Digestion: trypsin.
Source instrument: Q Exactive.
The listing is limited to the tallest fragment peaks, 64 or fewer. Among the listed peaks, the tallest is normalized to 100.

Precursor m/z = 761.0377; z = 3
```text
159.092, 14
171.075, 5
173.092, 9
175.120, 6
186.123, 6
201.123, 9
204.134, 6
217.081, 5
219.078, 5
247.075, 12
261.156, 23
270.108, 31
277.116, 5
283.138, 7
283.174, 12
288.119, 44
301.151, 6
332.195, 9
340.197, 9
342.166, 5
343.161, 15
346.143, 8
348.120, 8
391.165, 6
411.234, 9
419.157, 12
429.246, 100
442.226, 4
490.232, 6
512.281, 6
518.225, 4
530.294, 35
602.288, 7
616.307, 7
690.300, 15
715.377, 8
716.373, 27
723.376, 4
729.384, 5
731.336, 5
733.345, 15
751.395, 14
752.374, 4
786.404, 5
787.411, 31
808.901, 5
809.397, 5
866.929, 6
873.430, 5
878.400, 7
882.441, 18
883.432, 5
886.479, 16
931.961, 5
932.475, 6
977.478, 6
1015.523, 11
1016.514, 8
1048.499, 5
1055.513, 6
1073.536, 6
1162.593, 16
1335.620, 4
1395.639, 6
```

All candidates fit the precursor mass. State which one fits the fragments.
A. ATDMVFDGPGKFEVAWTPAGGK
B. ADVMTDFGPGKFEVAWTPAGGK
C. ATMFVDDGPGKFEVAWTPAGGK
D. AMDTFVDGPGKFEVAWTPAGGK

Answer: A, ATDMVFDGPGKFEVAWTPAGGK. Series b and y, matched ions: 18 for A, 14 for B, 14 for C and 15 for D.

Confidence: very high, 99%
Peak labels: 204.134 -> y2 | 261.156 -> y3 | 332.195 -> y4 | 429.246 -> y5 | 530.294 -> y6 | 716.373 -> y7 | 787.411 -> y8 | 886.479 -> y9 | 1015.523 -> y10 | 1162.593 -> y11 | 751.395 -> y15++ | 808.901 -> y16++ | 882.441 -> y17++ | 173.092 -> b2 | 288.119 -> b3 | 419.157 -> b4 | 518.225 -> b5 | 1395.639 -> b13 | 186.123 -> y2-H2O | 512.281 -> y6-H2O | 873.430 -> y17-H2O++ | 270.108 -> b3-H2O | 391.165 -> a4 | 490.232 -> a5 | 217.081 -> internal-TD | 219.078 -> internal-DM-CO | 247.075 -> internal-DM | 277.116 -> internal-FE | 283.138 -> internal-PAGG | 283.174 -> internal-PGK | 340.197 -> internal-GPGK | 346.143 -> internal-DMV | 348.120 -> internal-TDM | 159.092 -> immonium W | 809.397 -> y16++ 13C